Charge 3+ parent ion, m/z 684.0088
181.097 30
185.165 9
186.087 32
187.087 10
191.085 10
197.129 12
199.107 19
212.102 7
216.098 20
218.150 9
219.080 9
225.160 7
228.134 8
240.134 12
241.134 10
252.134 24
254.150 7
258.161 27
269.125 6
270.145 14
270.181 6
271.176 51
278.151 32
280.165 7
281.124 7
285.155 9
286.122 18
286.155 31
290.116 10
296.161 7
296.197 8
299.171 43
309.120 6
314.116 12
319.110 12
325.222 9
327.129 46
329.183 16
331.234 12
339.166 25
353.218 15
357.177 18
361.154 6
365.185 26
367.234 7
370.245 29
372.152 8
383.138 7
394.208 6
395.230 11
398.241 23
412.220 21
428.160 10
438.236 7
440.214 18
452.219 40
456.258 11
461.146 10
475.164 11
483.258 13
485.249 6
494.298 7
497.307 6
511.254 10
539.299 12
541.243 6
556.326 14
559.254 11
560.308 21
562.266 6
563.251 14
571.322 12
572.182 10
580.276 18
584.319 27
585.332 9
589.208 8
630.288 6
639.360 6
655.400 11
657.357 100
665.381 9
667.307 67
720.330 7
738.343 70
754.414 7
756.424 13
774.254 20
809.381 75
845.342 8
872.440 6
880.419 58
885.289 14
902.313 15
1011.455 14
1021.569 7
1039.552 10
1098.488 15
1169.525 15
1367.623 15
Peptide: GAGLVWVPTASMAAASQSSMK (99%)
PTMs: none
Bond coverage: 16 of 20
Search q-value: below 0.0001
Protein: Uncharacterized protein (LMXM_31_0360, E9B2F7)
Stretches of unproven order: G1-G3, P8-T9, M20-K21
Assignments: b3 (186.087), internal PTA-H2O (252.134), internal PTA (270.145), internal GLV (270.181), a4 (271.176), y2 (278.151), internal ASM (290.116), b4 (299.171), internal PTAS (357.177), internal ASMA (361.154), y3 (365.185), a5 (370.245), b5 (398.241), y4 (452.219), internal GLVW (456.258), y11-NH3++ (541.243), a6 (556.326), internal PTASMA (559.254), y5-H2O (562.266), y5-NH3 (563.251), y5 (580.276), b6 (584.319), b7-H2O (665.381), y6 (667.307), y7-H2O (720.330), y7 (738.343), y8 (809.381), y9 (880.419), y10 (1011.455), b11 (1039.552), y11 (1098.488), y12 (1169.525), y14 (1367.623)

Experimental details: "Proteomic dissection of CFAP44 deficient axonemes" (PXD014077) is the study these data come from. The biological source of the sample is Leishmania mexicana MHOM/GT/2001/U1103. Digestion enzyme: trypsin. Run on Q Exactive, fragmented with HCD.